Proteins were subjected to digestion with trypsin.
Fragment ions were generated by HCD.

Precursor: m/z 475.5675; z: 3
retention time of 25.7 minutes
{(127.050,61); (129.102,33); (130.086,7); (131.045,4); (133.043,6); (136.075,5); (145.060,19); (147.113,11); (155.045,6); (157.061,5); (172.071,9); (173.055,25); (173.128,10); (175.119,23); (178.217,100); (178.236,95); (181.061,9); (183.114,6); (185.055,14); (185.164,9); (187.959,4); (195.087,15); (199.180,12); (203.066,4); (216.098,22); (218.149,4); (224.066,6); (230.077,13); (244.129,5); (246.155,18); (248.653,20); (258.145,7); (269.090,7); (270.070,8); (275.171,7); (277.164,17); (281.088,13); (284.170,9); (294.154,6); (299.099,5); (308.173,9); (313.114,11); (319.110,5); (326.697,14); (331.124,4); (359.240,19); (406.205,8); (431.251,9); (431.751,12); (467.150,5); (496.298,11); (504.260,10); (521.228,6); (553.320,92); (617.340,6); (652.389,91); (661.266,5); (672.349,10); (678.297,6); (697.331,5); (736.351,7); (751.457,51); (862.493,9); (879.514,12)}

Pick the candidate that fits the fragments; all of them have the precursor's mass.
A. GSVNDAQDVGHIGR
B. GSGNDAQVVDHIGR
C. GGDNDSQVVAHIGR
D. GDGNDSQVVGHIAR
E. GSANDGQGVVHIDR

Best fit: D
Per candidate, the matched b and y ions number 3 for A, 2 for B, 8 for C, 13 for D and 3 for E.

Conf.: very high
Peak annotations:
* 175.119 = y1 +R
* 246.155 = y2 +A
* 359.240 = y3 +I
* 496.298 = y4 +H
* 248.653 = y4++
* 553.320 = y5 +G
* 277.164 = y5++
* 652.389 = y6 +V
* 326.697 = y6++
* 751.457 = y7 +V
* 879.514 = y8 +Q
* 173.055 = b2 +GD
* 230.077 = b3 +G
* 862.493 = y8-NH3
* 431.751 = y8-NH3++
* 155.045 = b2-H2O
* 145.060 = a2
* 172.071 = int(GN)
* 185.055 = int(DS-H2O)
* 195.087 = int(GH)
* 203.066 = int(DS)
* 216.098 = int(SQ)
* 294.154 = int(VGH)
* 308.173 = int(GHI)
* 313.114 = int(DSQ-H2O)
* 331.124 = int(DSQ)